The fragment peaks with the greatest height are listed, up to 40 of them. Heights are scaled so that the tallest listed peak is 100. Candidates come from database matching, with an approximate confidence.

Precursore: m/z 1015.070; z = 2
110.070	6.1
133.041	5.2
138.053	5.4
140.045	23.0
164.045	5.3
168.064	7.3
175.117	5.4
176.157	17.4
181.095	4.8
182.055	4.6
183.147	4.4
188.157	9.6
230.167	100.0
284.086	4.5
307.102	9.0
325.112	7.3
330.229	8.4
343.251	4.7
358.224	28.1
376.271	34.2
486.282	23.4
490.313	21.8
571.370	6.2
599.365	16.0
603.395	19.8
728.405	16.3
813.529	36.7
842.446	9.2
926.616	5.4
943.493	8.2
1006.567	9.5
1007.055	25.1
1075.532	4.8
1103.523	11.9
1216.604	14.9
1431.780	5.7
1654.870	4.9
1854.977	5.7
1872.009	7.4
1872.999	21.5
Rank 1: [TMT6plex]-QQLENTC[Carbamidomethyl]LPILNK[TMT6plex] - 99%
Modifications: a TMT 6/10/11-plex tag on the N-terminus, carbamidomethylation on C7 and a TMT 6/10/11-plex tag on K13; Elemental formula: C83[13C]8H155N21[15N]2O26S; Monoisotopic mass: 2028.1443 Da; Intensity explained: 66%; Bond coverage: 11 of 12; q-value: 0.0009; From protein: Uncharacterized protein (NEMVEDRAFT_v1g233881, A7RFJ9); Location: 778-790; Organism: Nematostella vectensis; Precursor neutral mass: 2028.125 Da
Ion assignments:
* 230.17 = whole tag
* 813.53 = y5
* 376.27 = y1
* 358.22 = b1
* 486.28 = b2
* 490.31 = y2
* 603.40 = y3
* 728.41 = b4
* 599.37 = b3
* 1216.60 = b8
* 1103.52 = b7
* 842.45 = b5
* 330.23 = a1
* 943.49 = b6
* 571.37 = a3
* 926.62 = y6
* 133.04 = Imm-C(cam)
* 1654.87 = y12-NH3
* 1075.53 = a7

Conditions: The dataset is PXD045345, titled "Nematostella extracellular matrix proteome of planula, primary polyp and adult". The sample under study is from Nematostella vectensis. The sample: material: decellularized mesoglea (extracellular matrix). Peptides were produced with trypsin as the protease. Instrument for these spectra: Q Exactive.